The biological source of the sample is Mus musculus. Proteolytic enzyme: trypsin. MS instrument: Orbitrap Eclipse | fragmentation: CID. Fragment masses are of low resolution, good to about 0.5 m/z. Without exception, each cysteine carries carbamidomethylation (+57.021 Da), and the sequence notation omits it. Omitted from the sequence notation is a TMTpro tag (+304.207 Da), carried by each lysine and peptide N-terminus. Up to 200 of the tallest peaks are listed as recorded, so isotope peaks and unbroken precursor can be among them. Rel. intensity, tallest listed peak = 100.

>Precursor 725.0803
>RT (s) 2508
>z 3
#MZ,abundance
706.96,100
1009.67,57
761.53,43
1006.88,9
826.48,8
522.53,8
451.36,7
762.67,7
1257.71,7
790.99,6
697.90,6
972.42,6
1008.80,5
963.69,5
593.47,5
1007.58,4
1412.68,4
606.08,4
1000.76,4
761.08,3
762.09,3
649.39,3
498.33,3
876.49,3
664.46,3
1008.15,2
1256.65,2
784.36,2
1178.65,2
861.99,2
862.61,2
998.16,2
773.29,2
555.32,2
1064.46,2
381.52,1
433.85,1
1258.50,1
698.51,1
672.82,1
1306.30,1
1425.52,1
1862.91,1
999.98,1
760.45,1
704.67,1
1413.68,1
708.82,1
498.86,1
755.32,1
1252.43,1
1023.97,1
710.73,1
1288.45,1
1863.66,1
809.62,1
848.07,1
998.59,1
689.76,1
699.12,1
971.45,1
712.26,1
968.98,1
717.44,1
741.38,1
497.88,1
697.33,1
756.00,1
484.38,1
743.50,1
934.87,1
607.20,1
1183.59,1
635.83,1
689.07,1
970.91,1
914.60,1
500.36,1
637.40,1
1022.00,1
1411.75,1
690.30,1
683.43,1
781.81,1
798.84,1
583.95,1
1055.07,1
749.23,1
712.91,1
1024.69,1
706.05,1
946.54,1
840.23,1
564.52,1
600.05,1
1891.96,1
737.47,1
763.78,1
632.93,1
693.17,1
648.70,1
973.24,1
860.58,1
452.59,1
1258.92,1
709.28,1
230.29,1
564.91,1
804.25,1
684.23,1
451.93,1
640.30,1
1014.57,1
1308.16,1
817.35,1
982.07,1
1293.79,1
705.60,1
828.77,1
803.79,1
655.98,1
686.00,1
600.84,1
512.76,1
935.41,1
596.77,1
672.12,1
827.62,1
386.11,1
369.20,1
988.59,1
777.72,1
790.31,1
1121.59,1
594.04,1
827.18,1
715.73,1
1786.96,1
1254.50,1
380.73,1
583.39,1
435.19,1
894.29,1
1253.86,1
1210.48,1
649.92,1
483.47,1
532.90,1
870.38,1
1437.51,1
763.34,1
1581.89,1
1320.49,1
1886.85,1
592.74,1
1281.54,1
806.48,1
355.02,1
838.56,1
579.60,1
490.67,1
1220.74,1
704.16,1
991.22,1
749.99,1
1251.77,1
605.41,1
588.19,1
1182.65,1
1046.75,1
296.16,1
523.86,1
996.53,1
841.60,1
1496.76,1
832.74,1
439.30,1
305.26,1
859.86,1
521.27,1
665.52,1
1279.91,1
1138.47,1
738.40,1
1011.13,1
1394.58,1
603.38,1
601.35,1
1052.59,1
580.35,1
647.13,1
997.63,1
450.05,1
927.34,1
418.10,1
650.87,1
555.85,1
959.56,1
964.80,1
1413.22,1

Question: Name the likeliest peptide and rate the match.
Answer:
1) KEEGGTSDPAAAK (0.99)

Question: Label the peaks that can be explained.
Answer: 451.36 = y1+, 498.33 = b3++, 522.53 = y2+, 593.47 = y3+, 606.08 = b6++, 649.39 = b7++, 664.46 = y4+, 665.52 = y4+ isotope, 697.90 = b8-H2O++, 706.96 = b8++, 761.53 = y5+, 790.99 = b10++, 826.48 = b11++, 876.49 = y6+, 963.69 = y7+, 964.80 = y7+ isotope, 1412.68 = b8+

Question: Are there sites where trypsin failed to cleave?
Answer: After K1; 1 in total.

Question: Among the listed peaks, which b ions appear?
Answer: b3, b6, b7, b8, b10 and b11.

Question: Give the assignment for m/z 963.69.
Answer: For m/z 963.69, the assignment is y7+: the last 7 residues (SDPAAAK), charge 1+.